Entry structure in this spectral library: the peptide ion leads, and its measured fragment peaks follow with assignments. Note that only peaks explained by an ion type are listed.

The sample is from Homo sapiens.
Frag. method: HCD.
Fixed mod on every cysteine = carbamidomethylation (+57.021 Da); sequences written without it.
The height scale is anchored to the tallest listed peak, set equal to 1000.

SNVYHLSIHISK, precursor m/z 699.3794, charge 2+
- 110.071 560 = H immonium
- 129.102 116 = y1-H2O
- 202.082 1000 = b2
- 234.145 625 = y2
- 251.150 114 = internal-HL
- 301.152 565 = b3
- 338.183 84 = internal-HLS
- 347.228 291 = y3
- 451.264 118 = internal-HLSI
- 467.777 287 = y8^2+
- 484.288 135 = y4
- 526.268 526 = b9^2+
- 549.310 260 = y9^2+
- 598.842 104 = y10^2+
- 601.271 140 = b5
- 626.332 91 = b11^2+
- 684.404 342 = y6
- 690.376 224 = prec-H2O^2+
- 714.354 251 = b6
- 783.377 95 = b7-H2O
- 797.484 524 = y7
- 801.391 101 = b7
- 896.464 283 = b8-H2O
- 914.477 124 = b8
- 934.542 594 = y8
- 1051.531 236 = b9
- 1097.606 324 = y9
ID confidence: secure, 99%

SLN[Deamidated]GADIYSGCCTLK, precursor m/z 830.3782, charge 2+
- 129.103 84 = y1-H2O
- 136.077 133 = Y immonium
- 145.062 95 = internal-SG
- 147.114 102 = y1
- 173.057 84 = internal-N[Deamidated]G
- 173.130 781 = a2
- 201.125 240 = b2
- 244.095 133 = internal-N[Deamidated]GA
- 359.122 468 = internal-N[Deamidated]GAD
- 426.200 100 = b5-H2O
- 444.212 165 = b5
- 541.228 162 = b6-H2O
- 559.239 65 = b6
- 654.315 65 = b7-H2O
- 681.314 69 = y5
- 738.335 286 = y6
- 825.364 618 = y7
- 988.429 1000 = y8
- 1101.519 261 = y9
- 1216.538 367 = y10
- 1287.589 107 = y11
- 1344.593 68 = y12
- 1459.626 306 = y13
ID confidence: secure, 99%

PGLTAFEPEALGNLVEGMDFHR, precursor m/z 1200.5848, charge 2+
- 155.081 163 = b2
- 175.119 144 = y1
- 240.170 63 = a3
- 268.165 214 = b3
- 351.203 247 = b4-H2O
- 369.213 155 = b4
- 412.256 85 = a5
- 422.240 190 = b5-H2O
- 440.250 217 = b5
- 459.246 293 = y3
- 559.326 110 = a6
- 569.306 128 = b6-H2O
- 574.274 95 = y4
- 587.319 210 = b6
- 688.367 101 = a7
- 698.351 177 = b7-H2O
- 716.361 498 = b7
- 762.334 279 = y6
- 842.909 73 = y15^2+
- 891.377 197 = y7
- 942.456 63 = b9
- 990.445 129 = y8
- 1013.493 84 = b10
- 1103.526 70 = y9
- 1126.578 79 = b11
- 1191.587 111 = prec-H2O^2+
- 1192.081 213 = prec-NH3^2+
- 1217.575 63 = y10
- 1274.595 327 = y11
- 1387.680 154 = y12
- 1458.719 130 = y13
- 1667.794 68 = y15-NH3
- 1684.814 1000 = y15
- 1813.848 184 = y16
- 1960.927 127 = y17
ID confidence: secure, 99%

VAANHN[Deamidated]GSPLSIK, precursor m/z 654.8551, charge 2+
- 110.072 384 = H immonium
- 129.103 427 = y1-H2O
- 130.087 155 = y1-NH3
- 147.114 740 = y1
- 171.113 515 = b2
- 260.199 221 = y2
- 347.230 409 = y3
- 465.261 230 = a5
- 477.259 628 = y9^2+
- 493.255 374 = b5
- 534.284 615 = y10^2+
- 557.368 234 = y5
- 561.284 198 = y11-NH3^2+
- 569.799 860 = y11^2+
- 605.320 581 = y12^2+
- 608.284 469 = b6
- 645.848 403 = prec-H2O^2+
- 646.344 993 = prec-NH3^2+
- 701.424 672 = y7
- 752.336 540 = b8
- 816.455 1000 = y8
- 953.508 676 = y9
- 962.469 355 = b10
- 1031.501 432 = b11-H2O
- 1049.508 204 = b11
ID confidence: secure, 99%

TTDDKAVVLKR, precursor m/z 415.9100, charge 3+
- 143.118 178 = internal-AV-CO
- 171.113 88 = internal-AV
- 175.108 218 = a2
- 175.120 703 = y1
- 203.103 171 = b2
- 244.130 126 = internal-DK
- 286.187 76 = y2-NH3
- 303.215 306 = y2
- 399.273 93 = y3-NH3
- 407.288 252 = y7^2+
- 430.194 161 = internal-DDKA
- 464.802 292 = y8^2+
- 515.368 898 = y4
- 522.315 303 = y9^2+
- 572.840 209 = y10^2+
- 614.436 742 = y5
- 685.473 1000 = y6
- 731.356 98 = b7
- 813.566 75 = y7
ID confidence: secure, 99%